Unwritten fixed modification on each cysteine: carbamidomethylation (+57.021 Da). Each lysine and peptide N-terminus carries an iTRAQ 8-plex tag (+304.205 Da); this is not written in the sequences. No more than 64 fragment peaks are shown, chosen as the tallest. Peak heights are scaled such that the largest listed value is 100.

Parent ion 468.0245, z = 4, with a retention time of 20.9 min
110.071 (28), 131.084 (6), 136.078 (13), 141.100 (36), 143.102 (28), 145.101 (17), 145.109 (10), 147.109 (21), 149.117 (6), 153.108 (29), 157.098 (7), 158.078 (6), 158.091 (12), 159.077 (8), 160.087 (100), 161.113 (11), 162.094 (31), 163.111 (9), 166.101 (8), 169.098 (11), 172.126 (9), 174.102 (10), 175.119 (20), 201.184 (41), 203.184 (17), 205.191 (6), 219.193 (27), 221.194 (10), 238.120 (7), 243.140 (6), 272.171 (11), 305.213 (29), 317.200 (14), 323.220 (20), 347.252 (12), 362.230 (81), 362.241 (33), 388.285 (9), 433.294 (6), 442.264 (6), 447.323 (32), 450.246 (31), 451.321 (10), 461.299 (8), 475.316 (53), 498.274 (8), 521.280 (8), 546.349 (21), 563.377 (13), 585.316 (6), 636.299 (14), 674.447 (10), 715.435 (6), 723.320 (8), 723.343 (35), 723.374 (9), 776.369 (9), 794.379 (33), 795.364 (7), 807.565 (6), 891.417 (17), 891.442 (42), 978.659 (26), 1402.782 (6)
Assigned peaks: 362.230: b1, 475.316: b2, 891.442: y8, 723.343: y6, 794.379: y7, 447.323: a2, 450.246: y3, 305.213: tag ion, 978.659: b4, 546.349: b3, 175.119: y1, 636.299: y5, 158.091: y1-NH3, 776.369: y7-H2O
Likeliest peptide: GIAKPASADFQR, 0.99
Modified residues: only the fixed ones | Chemical formula: C69[13C]14H137N23[15N]2O23 | Calculated monoisotopic mass: 1868.0730 Da | Mass error: -2.2 ppm | Share of listed intensity explained: 37% | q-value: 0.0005 | Protein match: Immunoglobulin-binding protein 1 (Igbp1, Q61249) | Location: 285-296 | Organism: Mus musculus | Measured neutral mass: 1868.069 Da | Stretches of unproven order: A8-D9, F10-Q11

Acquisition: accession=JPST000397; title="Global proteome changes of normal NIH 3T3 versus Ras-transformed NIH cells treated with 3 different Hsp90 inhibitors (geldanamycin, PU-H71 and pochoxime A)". This sample is of Mus musculus origin. Recorded for this sample: material: cultured fibroblast cells; time: 24 h treatment; medium: DMEM with 10% fetal bovine serum; mixed in run: normal NIH-3T3 and Ras-transformed NIH-3T3 cells treated with vehicle (DMSO), geldanamycin, PU-H71 or pochoxime A. Proteins were digested with trypsin. Analysis was carried out on TripleTOF 5600.